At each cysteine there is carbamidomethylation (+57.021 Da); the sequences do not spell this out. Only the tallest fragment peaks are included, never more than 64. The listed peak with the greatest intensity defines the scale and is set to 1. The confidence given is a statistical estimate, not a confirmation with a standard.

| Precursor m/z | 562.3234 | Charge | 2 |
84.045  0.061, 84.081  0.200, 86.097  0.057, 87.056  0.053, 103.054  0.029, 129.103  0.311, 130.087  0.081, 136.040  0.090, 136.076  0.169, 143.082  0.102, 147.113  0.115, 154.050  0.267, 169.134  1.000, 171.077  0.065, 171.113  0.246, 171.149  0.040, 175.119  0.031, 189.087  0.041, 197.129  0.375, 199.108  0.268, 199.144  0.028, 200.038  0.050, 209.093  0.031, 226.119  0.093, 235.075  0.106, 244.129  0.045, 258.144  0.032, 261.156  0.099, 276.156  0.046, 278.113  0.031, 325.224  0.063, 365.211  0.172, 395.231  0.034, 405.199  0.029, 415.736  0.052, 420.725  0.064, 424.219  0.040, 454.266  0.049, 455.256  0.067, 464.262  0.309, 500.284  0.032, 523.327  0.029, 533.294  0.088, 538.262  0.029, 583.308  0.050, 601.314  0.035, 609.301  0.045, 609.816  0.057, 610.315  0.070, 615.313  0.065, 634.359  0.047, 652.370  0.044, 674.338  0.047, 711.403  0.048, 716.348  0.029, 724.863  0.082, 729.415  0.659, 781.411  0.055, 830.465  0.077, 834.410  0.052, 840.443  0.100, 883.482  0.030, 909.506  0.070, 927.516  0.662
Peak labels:
y1: 147.113
y2: 276.156
y3: 405.199
y4: 533.294
y6: 729.415
y6(2+): 365.211
y7: 830.465
y7(2+): 415.736
y8: 927.516
y8(2+): 464.262
b2: 197.129
b4: 395.231
y1-H2O: 129.103
y1-NH3: 130.087
y2-H2O: 258.144
y6-H2O: 711.403
y8-H2O: 909.506
y8-H2O(2+): 455.256
a2: 169.134
internal-PT-CO: 171.113
internal-PT: 199.108
internal-PVK: 325.224
internal-PVKE: 454.266
internal-PTPVK: 523.327
internal-PVKEE: 583.308
internal-PTPVKE: 652.370
imm(E-H2O): 84.045
imm(K-NH3): 84.081
Best candidate: PVPTPVKEEK (prob. 99%)
Molecular formula: C51H86N12O16
Precursor error: +3.4 ppm
Share of listed intensity explained: 69%
Bond coverage: 7 of 9
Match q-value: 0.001
Protein: Major outer membrane protein OmpA (PBR_1963, D8DWD3)

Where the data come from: Sample: Segatella baroniae B14. Sample details: strain: B14; material: cells; medium: M2-B. Digested with trypsin. Spectra were acquired by HCD fragmentation; the instrument was Q Exactive HF.